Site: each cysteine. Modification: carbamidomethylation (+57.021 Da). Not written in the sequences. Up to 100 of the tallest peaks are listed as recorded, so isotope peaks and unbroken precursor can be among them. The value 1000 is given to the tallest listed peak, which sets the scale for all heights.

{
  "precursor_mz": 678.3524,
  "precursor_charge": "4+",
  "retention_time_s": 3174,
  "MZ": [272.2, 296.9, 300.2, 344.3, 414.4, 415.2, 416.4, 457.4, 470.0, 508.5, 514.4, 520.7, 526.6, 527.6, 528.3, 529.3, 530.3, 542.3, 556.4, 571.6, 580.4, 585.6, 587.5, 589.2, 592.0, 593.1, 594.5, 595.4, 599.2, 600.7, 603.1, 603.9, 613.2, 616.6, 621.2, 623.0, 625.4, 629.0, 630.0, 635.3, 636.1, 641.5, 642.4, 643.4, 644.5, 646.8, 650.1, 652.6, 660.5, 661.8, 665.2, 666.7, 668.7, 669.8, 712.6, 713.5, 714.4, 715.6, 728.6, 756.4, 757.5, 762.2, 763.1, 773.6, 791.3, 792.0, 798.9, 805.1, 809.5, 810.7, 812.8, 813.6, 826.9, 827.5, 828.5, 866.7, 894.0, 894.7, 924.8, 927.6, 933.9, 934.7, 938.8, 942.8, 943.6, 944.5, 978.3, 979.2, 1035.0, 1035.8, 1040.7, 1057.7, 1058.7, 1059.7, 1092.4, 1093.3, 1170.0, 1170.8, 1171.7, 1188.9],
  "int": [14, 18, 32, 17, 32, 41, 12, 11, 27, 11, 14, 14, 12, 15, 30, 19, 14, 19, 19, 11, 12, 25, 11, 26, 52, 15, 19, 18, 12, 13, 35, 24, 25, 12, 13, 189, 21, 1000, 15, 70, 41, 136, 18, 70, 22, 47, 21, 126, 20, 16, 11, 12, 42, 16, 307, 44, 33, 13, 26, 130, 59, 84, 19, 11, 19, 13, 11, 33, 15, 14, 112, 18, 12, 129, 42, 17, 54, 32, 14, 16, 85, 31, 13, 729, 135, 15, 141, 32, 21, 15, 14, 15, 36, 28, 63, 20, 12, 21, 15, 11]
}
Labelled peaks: 592.0 (y10^2), 641.5 (y11^2 +V), 712.6 (y13^2 +AA), 762.2 (y14^2 +V), 812.8 (y15^2 +T), 894.0 (y16^2 +Y), 942.8 (y17^2 +P), 629.0 (y17^3), 978.3 (y18^2 +A), 652.6 (y18^3), 300.2 (b2 +LW), 415.2 (b3 +D), 643.4 (b5 +LD), 756.4 (b6 +I), 827.5 (b7 +A), 625.4 (b5-H2O), 933.9 (y17-H2O^2 or y17-NH3^2), 644.5 (b5 isotope), 757.5 (b6 isotope), 828.5 (b7 isotope)
Peptide: LWDLDIAPYTVAAVEDAGQHERLK
How sure: 0.99
Modifications: none
Molecular formula: C122H188N32O38
Precursor error: +1.6 ppm
Explained intensity: 63%
Bonds covered: 11 of 23
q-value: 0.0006
Order taken from the database: L1-W2, L4-D5, E15-K24

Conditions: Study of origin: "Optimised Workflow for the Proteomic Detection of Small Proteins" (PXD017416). The sample was sourced from Bacillus subtilis subsp. subtilis str. 168. Recorded for this sample: strain: 168 trp+; material: cells (intracellular proteins); extract: Lys-C digest; method: LTQ Orbitrap Elite, CID. MS2 fragmentation method: CID. Fragment masses are of low resolution, good to about 0.5 m/z.